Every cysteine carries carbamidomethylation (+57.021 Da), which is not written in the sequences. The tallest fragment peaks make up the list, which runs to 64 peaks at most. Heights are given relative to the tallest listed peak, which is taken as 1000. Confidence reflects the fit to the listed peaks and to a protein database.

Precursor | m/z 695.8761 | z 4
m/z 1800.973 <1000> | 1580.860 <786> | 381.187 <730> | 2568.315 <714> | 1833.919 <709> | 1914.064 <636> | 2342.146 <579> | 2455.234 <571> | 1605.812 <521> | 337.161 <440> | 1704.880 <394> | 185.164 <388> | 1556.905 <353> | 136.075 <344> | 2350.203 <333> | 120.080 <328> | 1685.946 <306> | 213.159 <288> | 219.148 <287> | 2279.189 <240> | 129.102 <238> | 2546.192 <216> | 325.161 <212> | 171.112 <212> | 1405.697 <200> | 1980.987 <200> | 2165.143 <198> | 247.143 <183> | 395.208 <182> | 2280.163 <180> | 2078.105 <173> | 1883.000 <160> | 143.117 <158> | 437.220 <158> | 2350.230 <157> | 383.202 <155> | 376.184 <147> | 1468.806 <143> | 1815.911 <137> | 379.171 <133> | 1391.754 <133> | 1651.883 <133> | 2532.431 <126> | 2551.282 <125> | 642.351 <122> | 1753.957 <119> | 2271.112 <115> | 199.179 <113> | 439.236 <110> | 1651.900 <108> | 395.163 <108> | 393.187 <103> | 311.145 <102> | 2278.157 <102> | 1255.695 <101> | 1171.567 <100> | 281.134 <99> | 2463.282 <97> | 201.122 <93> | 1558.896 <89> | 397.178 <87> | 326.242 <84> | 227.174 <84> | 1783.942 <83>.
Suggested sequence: LVILANNCPALRKSEIEYYAMLAK (0.60)
Annotation:
129.102 → y1-H2O
136.075 → imm. Y
185.164 → a2
201.122 → y2-NH3
213.159 → b2
326.242 → b3
1883.000 → y16
2271.112 → y19
2342.146 → y20
2455.234 → y21
2551.282 → y22-NH3
2568.315 → y22

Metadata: Species listed for the study: Homo sapiens and Mus musculus. Conditions of this sample: method: HCD, Orbitrap MS/MS peak list (MaxQuant). Digested with trypsin. Fragment m/z values are singly charged equivalents where a charge could be assigned, and as recorded otherwise.